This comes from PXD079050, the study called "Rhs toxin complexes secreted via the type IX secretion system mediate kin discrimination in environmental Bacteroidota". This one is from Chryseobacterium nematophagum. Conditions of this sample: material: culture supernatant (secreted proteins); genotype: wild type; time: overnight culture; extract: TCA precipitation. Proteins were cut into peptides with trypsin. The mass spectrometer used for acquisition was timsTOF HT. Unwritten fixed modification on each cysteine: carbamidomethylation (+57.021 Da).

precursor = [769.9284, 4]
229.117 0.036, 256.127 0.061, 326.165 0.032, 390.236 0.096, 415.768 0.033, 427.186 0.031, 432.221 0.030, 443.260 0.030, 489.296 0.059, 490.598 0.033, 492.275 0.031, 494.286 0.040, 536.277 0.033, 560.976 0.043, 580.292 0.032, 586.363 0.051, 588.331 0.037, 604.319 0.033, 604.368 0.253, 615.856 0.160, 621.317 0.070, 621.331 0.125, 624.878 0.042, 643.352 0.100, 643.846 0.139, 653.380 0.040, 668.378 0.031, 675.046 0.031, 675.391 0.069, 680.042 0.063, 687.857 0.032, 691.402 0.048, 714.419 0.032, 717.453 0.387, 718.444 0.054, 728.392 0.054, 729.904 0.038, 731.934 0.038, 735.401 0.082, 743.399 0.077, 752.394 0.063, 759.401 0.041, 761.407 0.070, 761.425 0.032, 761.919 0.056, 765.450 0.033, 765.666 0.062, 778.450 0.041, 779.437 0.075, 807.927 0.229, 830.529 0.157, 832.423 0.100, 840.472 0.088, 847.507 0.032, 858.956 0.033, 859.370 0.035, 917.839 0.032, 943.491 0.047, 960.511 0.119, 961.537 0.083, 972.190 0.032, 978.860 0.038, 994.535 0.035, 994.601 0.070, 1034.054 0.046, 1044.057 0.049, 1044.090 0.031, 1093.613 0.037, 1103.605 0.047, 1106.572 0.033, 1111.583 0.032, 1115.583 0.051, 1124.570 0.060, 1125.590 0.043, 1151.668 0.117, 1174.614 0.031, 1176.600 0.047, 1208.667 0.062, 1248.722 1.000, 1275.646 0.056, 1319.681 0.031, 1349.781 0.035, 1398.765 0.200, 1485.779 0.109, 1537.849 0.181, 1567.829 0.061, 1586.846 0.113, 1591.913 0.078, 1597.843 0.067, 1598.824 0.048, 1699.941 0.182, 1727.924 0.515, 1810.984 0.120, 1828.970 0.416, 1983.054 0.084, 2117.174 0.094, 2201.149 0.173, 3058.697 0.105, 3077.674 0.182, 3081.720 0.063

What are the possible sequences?
* KSIYQ(+0.98)PNKPIDISELTPGTYILTIKDK	probable, 95%

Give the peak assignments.
int(ID) = 229.12, y3+ = 390.24, y7++ = 415.77, b4+ = 492.28, y5-H2O+ = 586.36, y5+ = 604.37, y11-H2O++ = 615.86, b5+ = 621.32, b11++ = 643.35, y12++ = 675.39, y6+ = 717.45, y13++ = 731.93, b13++ = 743.40, precursor-NH3++++ = 765.67, b14++ = 807.93, y7+ = 830.53, b7+ = 832.42, b8-NH3+ = 943.49, b8+ = 960.51, b19-NH3++ = 1034.05, b20-NH3++ = 1115.58, y10+ = 1151.67, y11+ = 1248.72, y12+ = 1349.78, b12+ = 1398.77, b13+ = 1485.78, y14+ = 1591.91, b15+ = 1727.92, b16-H2O+ = 1810.98, b16+ = 1828.97, b18+ = 1983.05, y19+ = 2117.17